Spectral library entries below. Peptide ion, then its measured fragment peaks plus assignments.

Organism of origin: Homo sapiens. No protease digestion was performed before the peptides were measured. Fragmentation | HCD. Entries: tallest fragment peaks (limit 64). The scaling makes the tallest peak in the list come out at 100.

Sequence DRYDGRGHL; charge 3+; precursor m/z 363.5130
<peaks>
110.072|100 [immonium H]
112.087|16 [immonium R-NH3]
116.071|18
120.065|17
120.081|14
129.065|17
129.102|100
132.102|38 [y(1)]
133.032|20
136.076|20 [immonium Y]
150.058|45
156.077|21
161.092|20
163.054|15
167.094|15
169.133|42
175.120|37
178.258|27
189.087|15
190.612|91
197.129|25
213.100|14
226.155|17
240.098|15
255.109|26 [b(2)-NH3]
270.157|41 [y(5)++]
272.137|32 [b(2)]
289.164|15
310.484|48
325.522|27
329.163|26
340.198|14
348.714|27
357.225|15
371.221|27
374.251|14
380.216|20
382.180|31 [b(6)++]
387.217|18
388.229|37
396.690|23
399.258|46
407.710|22
408.211|37 [int(GRGH)]
410.691|25 [b(7)++]
420.743|14
438.242|15
439.748|18
448.259|22
465.220|67
478.237|17
479.223|33 [b(8)++]
485.287|19
488.763|63
501.315|24
502.309|45
503.321|20
548.260|15
550.228|49 [b(4)]
572.356|21
601.377|83
685.320|19
700.446|54
797.495|23
</peaks>
How sure: confident

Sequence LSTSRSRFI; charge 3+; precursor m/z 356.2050
<peaks>
110.072|6
112.087|2 [immonium R-NH3]
115.086|3
116.071|7
120.081|15 [immonium F]
129.102|6
132.101|5 [y(1)]
136.075|4
143.082|6
143.118|2
161.092|11
171.076|3
173.128|7 [a(2)]
175.118|4
178.265|4
189.087|9
201.123|2 [b(2)]
227.113|3
261.676|2
271.180|3
279.171|3 [y(2)]
285.011|6
286.010|14
287.007|4
303.670|3
317.164|4
326.681|2
331.192|2 [y(5)-NH3++]
338.184|6
338.683|7
347.184|24
347.229|3
359.031|2
377.204|16
383.220|5 [y(6)++]
397.715|3
398.707|3
402.710|2
403.206|3
405.715|3
408.210|4
411.717|9
412.211|6
420.720|100
425.232|2 [y(7)-NH3++]
433.746|18 [y(7)++]
445.251|2
453.755|3
455.249|4
459.251|4 [b(8)-H2O++]
468.255|8 [b(8)++]
470.248|4
477.263|100 [y(8)++]
522.306|9 [y(4)]
571.296|3
633.325|3
635.326|6
658.329|5
661.379|6 [y(5)-NH3]
723.415|3
748.410|24 [y(6)-NH3]
777.409|2
805.396|4
849.457|4 [y(7)-NH3]
</peaks>
How sure: confident

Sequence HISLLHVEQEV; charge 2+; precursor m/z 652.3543
<peaks>
110.063|4
110.071|75 [immonium H]
118.086|10 [y(1)]
120.080|5
126.520|4
129.102|8
136.075|11
143.117|3
151.687|3
178.134|6
178.269|14
187.108|7
194.333|3
201.644|4
217.703|4
223.155|100 [a(2)]
229.118|20 [y(2)-H2O]
237.133|6 [int(HV)]
240.097|8 [int(EQ-H2O)]
251.151|65 [b(2)]
258.109|13 [int(EQ)]
334.129|6
338.183|6 [b(3)]
349.253|6
351.208|47 [b(6)++]
357.178|18 [y(3)-H2O]
400.743|20 [b(7)++]
433.259|8 [b(4)-H2O]
441.286|5
451.268|33 [b(4)]
463.728|5
465.265|31 [b(8)++]
473.778|11
515.295|9
529.293|31 [b(9)++]
536.355|10 [a(5)]
538.724|7
550.335|19
564.349|41 [b(5)]
570.808|6
575.181|6
593.816|31 [b(10)++]
612.673|6
626.973|5
634.382|6
642.893|11
643.367|6
644.348|6
663.416|7
673.414|12 [a(6)]
679.376|11
701.407|22 [b(6)]
740.358|16 [y(6)]
792.465|8
800.477|13 [b(7)]
807.437|19
929.521|17 [b(8)]
936.477|17
1002.350|5
1053.565|38 [y(9)]
1166.649|11 [y(10)]
1167.632|6
1239.575|6
1308.844|6
</peaks>
How sure: confident